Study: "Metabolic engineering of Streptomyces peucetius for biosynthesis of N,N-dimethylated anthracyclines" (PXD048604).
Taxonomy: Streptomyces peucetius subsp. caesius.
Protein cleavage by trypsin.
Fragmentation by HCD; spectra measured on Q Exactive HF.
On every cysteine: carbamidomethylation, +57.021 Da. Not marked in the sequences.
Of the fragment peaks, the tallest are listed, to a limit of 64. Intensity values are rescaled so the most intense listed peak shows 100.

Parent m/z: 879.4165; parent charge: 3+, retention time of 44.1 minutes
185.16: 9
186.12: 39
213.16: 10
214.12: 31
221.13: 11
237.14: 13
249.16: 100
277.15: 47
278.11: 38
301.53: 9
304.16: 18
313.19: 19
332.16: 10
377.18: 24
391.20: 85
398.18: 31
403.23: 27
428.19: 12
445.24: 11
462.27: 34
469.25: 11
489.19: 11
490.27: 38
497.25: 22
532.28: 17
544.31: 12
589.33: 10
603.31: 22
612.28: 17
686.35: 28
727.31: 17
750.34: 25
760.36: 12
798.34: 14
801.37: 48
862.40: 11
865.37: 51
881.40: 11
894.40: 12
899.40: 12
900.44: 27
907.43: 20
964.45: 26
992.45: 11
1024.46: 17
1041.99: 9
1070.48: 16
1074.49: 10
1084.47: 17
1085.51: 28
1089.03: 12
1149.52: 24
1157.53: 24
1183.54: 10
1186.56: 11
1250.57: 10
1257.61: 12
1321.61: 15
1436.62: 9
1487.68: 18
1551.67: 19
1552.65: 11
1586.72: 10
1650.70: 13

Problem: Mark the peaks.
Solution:
internal NV-CO 186.12
internal NV 214.12
internal HV 237.14
a2 249.16
b2 277.15
internal YN 278.11
y2 304.16
internal NVV 313.19
internal YNV 377.18
b3 391.20
internal PYH 398.18
y3 403.23
a4 462.27
b4 490.27
internal VPYH 497.25
y4 532.28
b5 589.33
y5 603.31
internal PYHVD 612.28
y6-CH4SO 686.35
internal PYHVDD 727.31
y6 750.34
y7-CH4SO 801.37
y16-CH4SO++ 862.40
y7 865.37
y16++ 894.40
y8-CH4SO 900.44
y8 964.45
y18++ 1024.46
y9-H2O 1074.49
y10 1149.52
y11-CH4SO 1186.56
y11 1250.57
y12-CH4SO 1257.61
y12 1321.61
y13 1436.62
y14 1551.67

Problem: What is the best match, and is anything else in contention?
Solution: LYNVVPYHVDDATGQVDM[+15.9949]AEVER
Confidence: 99%

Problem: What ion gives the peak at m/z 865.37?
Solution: It is y7 at m/z 865.37: the last 7 residues (DMAEVER), charge 1+.

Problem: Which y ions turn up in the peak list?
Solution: y2, y3, y4, y5, y6, y7, y8, y10, y11, y12, y13, y14, y16 and y18.

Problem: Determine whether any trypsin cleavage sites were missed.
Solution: No, none.

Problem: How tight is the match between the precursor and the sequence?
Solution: The m/z calculates to 879.4148, so the error is +2.0 ppm.